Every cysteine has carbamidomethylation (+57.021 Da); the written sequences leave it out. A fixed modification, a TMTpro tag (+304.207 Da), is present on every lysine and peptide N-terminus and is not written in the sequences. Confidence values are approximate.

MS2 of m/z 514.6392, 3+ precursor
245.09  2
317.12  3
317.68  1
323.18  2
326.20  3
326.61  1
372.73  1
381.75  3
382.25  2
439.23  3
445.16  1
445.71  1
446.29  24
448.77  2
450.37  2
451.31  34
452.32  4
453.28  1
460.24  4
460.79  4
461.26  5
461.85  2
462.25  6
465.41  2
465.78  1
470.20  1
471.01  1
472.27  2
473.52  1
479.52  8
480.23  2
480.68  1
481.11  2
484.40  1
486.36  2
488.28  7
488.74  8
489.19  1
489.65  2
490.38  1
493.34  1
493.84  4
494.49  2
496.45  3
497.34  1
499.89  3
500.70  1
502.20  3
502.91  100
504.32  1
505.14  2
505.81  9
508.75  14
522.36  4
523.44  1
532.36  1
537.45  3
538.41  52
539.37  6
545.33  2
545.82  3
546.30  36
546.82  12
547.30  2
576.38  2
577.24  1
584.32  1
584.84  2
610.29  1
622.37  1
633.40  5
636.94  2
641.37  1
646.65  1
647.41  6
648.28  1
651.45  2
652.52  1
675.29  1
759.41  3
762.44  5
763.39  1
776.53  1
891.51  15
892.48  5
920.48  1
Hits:
- ASLADELSK (secure, 99%)
Elemental formula: C55[13C]14H118N12[15N]4O22 | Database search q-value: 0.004 | Organism: Streptomyces formicae | Observed mass: 1540.896 Da
Identified fragments:
* 451.31 = y1+ +K
* 538.41 = y2+ +S
* 651.45 = y3+ +L
* 326.20 = y3++
* 576.38 = b3+ +ASL
* 647.41 = b4+ +A
* 762.44 = b5+ +D
* 891.51 = b6+ +E
* 446.29 = b6++
* 502.91 = b7++ +L
* 546.30 = b8++ +S
* 633.40 = y3-H2O+
* 493.84 = b7-H2O++
* 508.75 = parent-H2O+++
* 452.32 = y1+ iso1
* 539.37 = y2+ iso1
* 577.24 = b3+ iso1
* 648.28 = b4+ iso1
* 763.39 = b5+ iso1
* 892.48 = b6+ iso1

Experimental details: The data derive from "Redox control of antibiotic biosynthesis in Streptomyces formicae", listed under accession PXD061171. Biological source: Streptomyces formicae. Recorded for this sample: material: whole-cell biomass; medium: SFM agar; time: 5 days growth. Digestion protease: trypsin. Data were collected with CID fragmentation on Orbitrap Eclipse. Fragments were measured at unit resolution, so match them within 0.5 m/z.